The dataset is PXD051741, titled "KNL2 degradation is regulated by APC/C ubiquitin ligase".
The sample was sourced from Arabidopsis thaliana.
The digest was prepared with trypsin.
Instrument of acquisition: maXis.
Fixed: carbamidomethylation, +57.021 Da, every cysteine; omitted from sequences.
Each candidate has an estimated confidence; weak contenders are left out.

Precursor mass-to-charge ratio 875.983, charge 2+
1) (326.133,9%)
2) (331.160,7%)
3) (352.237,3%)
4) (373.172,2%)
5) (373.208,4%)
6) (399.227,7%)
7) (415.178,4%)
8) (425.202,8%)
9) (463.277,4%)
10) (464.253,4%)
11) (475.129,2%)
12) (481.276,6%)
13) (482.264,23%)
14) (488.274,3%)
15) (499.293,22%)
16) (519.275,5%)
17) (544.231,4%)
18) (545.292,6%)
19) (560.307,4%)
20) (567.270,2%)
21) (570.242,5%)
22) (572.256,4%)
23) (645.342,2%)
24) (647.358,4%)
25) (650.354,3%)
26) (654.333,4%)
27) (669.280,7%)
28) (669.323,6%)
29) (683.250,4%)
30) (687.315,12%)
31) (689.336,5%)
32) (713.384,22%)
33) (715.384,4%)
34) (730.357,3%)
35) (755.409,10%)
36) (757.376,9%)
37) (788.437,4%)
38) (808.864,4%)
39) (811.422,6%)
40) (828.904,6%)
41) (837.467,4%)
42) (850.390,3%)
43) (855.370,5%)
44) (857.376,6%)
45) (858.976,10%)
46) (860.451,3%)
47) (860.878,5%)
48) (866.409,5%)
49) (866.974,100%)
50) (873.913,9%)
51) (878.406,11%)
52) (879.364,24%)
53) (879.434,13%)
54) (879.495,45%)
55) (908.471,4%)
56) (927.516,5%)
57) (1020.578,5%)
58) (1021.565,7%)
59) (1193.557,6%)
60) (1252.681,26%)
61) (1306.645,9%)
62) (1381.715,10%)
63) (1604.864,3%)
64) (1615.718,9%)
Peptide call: QLKEPIDTIPAPATEK 90%
Calculated mass: 1749.9513 Da; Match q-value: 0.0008; Observed mass: 1749.951 Da; Order not shown by the fragments: Q1-L2, P5-D7, T8-I9, P10-A11, P12-E15
Peak assignments:
1) (326.133,9%) ?
2) (331.160,7%) ?
3) (352.237,3%) b3-H2O
4) (373.172,2%) ?
5) (373.208,4%) ?
6) (399.227,7%) ?
7) (415.178,4%) ?
8) (425.202,8%) ?
9) (463.277,4%) ?
10) (464.253,4%) y9^2
11) (475.129,2%) ?
12) (481.276,6%) b4-H2O
13) (482.264,23%) b4-NH3
14) (488.274,3%) ?
15) (499.293,22%) b4
16) (519.275,5%) ?
17) (544.231,4%) ?
18) (545.292,6%) y5
19) (560.307,4%) ?
20) (567.270,2%) ?
21) (570.242,5%) ?
22) (572.256,4%) ?
23) (645.342,2%) ?
24) (647.358,4%) ?
25) (650.354,3%) ?
26) (654.333,4%) ?
27) (669.280,7%) ?
28) (669.323,6%) ?
29) (683.250,4%) ?
30) (687.315,12%) ?
31) (689.336,5%) ?
32) (713.384,22%) y7
33) (715.384,4%) ?
34) (730.357,3%) ?
35) (755.409,10%) y14^2
36) (757.376,9%) ?
37) (788.437,4%) ?
38) (808.864,4%) ?
39) (811.422,6%) ?
40) (828.904,6%) ?
41) (837.467,4%) ?
42) (850.390,3%) ?
43) (855.370,5%) ?
44) (857.376,6%) ?
45) (858.976,10%) ?
46) (860.451,3%) ?
47) (860.878,5%) ?
48) (866.409,5%) ?
49) (866.974,100%) precursor-H2O^2
50) (873.913,9%) ?
51) (878.406,11%) ?
52) (879.364,24%) ?
53) (879.434,13%) ?
54) (879.495,45%) ?
55) (908.471,4%) b8-NH3
56) (927.516,5%) y9
57) (1020.578,5%) b9-H2O
58) (1021.565,7%) b9-NH3
59) (1193.557,6%) ?
60) (1252.681,26%) y12
61) (1306.645,9%) ?
62) (1381.715,10%) y13
63) (1604.864,3%) b15
64) (1615.718,9%) ?